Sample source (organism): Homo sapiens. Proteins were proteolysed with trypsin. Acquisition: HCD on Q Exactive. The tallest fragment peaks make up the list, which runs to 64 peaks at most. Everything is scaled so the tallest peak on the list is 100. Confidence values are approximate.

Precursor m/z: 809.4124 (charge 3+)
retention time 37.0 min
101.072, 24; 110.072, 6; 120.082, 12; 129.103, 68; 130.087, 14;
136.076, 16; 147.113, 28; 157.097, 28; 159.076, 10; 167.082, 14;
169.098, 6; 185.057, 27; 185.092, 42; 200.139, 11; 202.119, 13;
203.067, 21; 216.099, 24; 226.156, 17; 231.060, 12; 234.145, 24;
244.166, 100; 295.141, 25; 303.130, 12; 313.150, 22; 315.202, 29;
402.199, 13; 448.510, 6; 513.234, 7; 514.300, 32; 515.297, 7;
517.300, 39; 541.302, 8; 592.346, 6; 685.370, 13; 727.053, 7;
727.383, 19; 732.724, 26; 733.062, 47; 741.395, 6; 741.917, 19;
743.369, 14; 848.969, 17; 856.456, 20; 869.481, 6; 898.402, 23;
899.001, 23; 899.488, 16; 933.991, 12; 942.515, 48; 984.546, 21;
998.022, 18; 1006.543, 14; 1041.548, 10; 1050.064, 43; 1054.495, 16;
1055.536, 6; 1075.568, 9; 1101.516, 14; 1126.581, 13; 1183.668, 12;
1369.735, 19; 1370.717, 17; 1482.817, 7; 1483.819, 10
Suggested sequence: no peptide assigned
Neutral mass: 2425.215 Da